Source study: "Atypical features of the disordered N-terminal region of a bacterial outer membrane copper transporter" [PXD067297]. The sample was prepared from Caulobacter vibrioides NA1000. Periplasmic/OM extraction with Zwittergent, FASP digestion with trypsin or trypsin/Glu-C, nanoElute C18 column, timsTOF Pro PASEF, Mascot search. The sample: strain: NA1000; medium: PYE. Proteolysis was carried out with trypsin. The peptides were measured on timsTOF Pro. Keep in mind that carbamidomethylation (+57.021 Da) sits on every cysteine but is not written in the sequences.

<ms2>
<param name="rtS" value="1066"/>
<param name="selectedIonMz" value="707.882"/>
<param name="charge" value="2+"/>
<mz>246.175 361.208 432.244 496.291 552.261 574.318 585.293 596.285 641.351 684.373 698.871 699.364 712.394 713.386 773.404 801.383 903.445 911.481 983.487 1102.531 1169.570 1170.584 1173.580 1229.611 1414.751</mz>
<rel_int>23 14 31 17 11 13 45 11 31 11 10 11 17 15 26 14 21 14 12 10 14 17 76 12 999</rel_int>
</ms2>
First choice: KIAQAEAQ[Deamidated]AAADVK (confidence 80%); or KIAQ[Deamidated]AEAQAAADVK (confidence 10%)
From protein: ATP synthase subunit b (atpF, Q9AB66)
Protein positions: 116-129
Taxon: Caulobacter vibrioides
Assigned peaks under the best match:
- 361.208: y3
- 432.244: y4
- 574.318: y6
- 585.293: b12^2+
- 641.351: b6
- 698.871: p-18^2+
- 699.364: p-17^2+
- 712.394: b7
- 903.445: y9
- 1102.531: y11
- 1169.570: b12
- 1173.580: y12
- 1414.751: p